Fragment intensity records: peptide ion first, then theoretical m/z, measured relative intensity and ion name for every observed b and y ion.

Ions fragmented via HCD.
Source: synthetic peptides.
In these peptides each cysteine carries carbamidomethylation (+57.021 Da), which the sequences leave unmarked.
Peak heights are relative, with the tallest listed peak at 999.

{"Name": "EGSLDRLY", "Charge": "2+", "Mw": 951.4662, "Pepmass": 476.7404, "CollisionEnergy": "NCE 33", "peaks": [[823.431, 120, "y7"], [771.400, 20, "b7"], [766.409, 180, "y6"], [679.377, 240, "y5"], [658.315, 30, "b6"], [566.293, 999, "y4"], [451.266, 290, "y3"], [340.192, 40, "y5^2"], [295.165, 40, "y2"], [274.103, 20, "b3"], [187.071, 40, "b2"], [182.081, 290, "y1"]]}

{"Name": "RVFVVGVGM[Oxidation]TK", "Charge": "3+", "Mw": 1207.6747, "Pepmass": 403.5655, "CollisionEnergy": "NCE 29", "peaks": [[707.376, 70, "y7"], [658.404, 210, "b6"], [608.307, 559, "y6"], [601.382, 90, "b5"], [551.286, 90, "y5"], [502.314, 999, "b4"], [452.217, 370, "y4"], [403.245, 440, "b3"], [395.196, 20, "y3"], [354.191, 10, "y7^2"], [276.147, 20, "y5^2"], [256.177, 40, "b2"], [248.160, 60, "y2"], [147.113, 30, "y1"]]}

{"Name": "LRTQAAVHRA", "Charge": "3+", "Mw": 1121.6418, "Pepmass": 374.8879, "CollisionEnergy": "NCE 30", "peaks": [[740.441, 40, "b7"], [641.373, 350, "b6"], [624.358, 200, "y6"], [570.336, 529, "b5"], [553.320, 509, "y5"], [505.286, 70, "y9^2"], [499.299, 460, "b4"], [482.283, 829, "y4"], [383.215, 999, "y3"], [371.240, 70, "b3"], [312.682, 30, "y6^2"], [285.672, 70, "b5^2"], [277.164, 120, "y5^2"], [270.192, 100, "b2"], [250.153, 140, "b4^2"], [246.156, 130, "y2"], [241.645, 150, "y4^2"], [192.111, 240, "y3^2"]]}

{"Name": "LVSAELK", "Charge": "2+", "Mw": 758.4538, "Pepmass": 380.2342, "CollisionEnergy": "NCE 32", "peaks": [[646.377, 210, "y6"], [613.356, 40, "b6"], [547.309, 719, "y5"], [500.271, 160, "b5"], [460.277, 130, "y4"], [389.239, 160, "y3"], [371.229, 200, "b4"], [260.197, 809, "y2"], [213.160, 200, "b2"], [147.113, 999, "y1"]]}

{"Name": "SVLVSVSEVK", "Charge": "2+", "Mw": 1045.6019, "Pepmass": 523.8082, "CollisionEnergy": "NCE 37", "peaks": [[860.509, 450, "y8"], [747.425, 470, "y7"], [648.356, 909, "y6"], [561.324, 160, "y5"], [486.292, 20, "b5"], [462.256, 360, "y4"], [399.260, 20, "b4"], [375.224, 70, "y3"], [300.192, 420, "b3"], [246.181, 320, "y2"], [187.108, 999, "b2"], [147.113, 130, "y1"]]}

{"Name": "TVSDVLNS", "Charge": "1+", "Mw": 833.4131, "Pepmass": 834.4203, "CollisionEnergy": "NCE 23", "peaks": [[729.378, 290, "b7"], [634.304, 300, "y6"], [615.335, 739, "b6"], [502.251, 999, "b5"], [432.245, 100, "y4"], [403.182, 350, "b4"], [333.177, 100, "y3"], [220.093, 80, "y2"], [201.123, 70, "b2"]]}